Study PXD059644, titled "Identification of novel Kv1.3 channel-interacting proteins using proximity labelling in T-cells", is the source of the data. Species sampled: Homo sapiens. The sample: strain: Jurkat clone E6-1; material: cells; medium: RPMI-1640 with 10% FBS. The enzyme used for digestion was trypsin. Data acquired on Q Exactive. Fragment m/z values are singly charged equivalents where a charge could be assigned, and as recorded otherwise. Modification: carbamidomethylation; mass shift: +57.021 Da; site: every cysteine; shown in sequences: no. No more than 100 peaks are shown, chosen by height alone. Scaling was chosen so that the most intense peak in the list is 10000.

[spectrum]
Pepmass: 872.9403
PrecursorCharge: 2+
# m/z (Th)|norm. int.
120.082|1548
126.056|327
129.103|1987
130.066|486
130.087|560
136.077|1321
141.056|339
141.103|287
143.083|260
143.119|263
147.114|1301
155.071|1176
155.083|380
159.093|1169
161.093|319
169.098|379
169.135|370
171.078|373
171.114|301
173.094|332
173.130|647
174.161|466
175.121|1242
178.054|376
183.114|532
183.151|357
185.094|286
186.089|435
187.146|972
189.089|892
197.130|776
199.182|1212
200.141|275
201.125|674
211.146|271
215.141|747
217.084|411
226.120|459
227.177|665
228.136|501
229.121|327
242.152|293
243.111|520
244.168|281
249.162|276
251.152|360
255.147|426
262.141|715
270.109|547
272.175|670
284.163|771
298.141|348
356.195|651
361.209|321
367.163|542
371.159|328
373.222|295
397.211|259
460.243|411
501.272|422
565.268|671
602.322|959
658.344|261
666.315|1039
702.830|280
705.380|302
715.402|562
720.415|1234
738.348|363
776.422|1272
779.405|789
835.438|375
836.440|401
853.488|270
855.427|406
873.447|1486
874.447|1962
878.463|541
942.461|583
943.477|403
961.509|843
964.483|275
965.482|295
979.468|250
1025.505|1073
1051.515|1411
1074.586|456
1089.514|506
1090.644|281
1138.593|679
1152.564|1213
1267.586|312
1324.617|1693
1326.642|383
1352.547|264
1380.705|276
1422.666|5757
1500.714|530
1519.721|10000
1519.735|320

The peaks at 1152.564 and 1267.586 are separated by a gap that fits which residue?
With a residue mass of 115.027, aspartate (D) matches the gap of 115.022.

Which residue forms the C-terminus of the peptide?
Arginine (R)

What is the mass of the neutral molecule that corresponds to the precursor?
Take the m/z, subtract 1.00728, multiply what remains by 2, and you get 1743.866 Da.

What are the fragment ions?
175.121 is y1, 272.175 is y2, 373.222 is y3, 720.415 is y6, 835.438 is y7, 964.483 is y8, 1051.515 is y9, 1152.564 is y10, 1267.586 is y11, 1324.617 is y12, 227.177 is b2, 255.147 is y2-NH3, 356.195 is y3-NH3, 702.830 is y13-NH3^2, 1500.714 is y14-H2O, 199.182 is a2, 120.082 is imm. F, 836.440 is y7 13C, 965.482 is y8 13C

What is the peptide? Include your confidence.
LLPPGDTSEDSLFTPR
Probability: 0.99

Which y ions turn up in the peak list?
y1, y2, y3, y6, y7, y8, y9, y10, y11 and y12.

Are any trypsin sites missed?
Missed sites: 0.

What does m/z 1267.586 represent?
The ion at m/z 1267.586 is y11, corresponding to the last 11 residues (DTSEDSLFTPR), charge 1+.

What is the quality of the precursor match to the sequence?
Theoretical m/z = 872.9412, thus error = -1.1 ppm.